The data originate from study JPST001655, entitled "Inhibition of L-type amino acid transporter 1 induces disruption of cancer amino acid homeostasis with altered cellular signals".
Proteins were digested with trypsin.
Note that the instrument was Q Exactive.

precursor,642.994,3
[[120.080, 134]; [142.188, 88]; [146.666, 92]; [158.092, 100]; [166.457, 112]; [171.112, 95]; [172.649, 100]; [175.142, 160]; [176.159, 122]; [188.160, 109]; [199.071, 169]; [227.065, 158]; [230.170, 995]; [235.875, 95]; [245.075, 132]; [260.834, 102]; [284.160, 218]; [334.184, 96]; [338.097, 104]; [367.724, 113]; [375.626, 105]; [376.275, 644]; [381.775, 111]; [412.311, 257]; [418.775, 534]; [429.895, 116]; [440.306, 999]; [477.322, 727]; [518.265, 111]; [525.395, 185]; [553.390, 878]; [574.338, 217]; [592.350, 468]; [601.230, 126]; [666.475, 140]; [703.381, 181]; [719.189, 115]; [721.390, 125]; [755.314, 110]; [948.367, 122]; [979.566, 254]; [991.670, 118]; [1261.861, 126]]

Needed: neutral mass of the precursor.
1925.960 Da, obtained as 3 × (m/z − 1.00728).

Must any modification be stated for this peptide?
Yes, it carries a TMT 6/10/11-plex tag on the N-terminus, phosphorylation on S5 and a TMT 6/10/11-plex tag on K12.

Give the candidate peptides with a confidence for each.
1. (tmt)-PLLLS(ph)EDEEDTK(tmt) (confident, 99%)

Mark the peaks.
227.07 = internal-ED-H2O; 230.17 = tag ion; 245.08 = internal-ED; 376.28 = y1; 412.31 = a2; 440.31 = b2; 477.32 = y2; 525.40 = a3; 553.39 = b3; 574.34 = y3-H2O; 592.35 = y3; 666.48 = b4; 703.38 = y4-H2O; 721.39 = y4; 979.57 = b7-H3PO4

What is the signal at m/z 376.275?
You are looking at y1 at m/z 376.275, which corresponds to the last residue (K), charge 1+.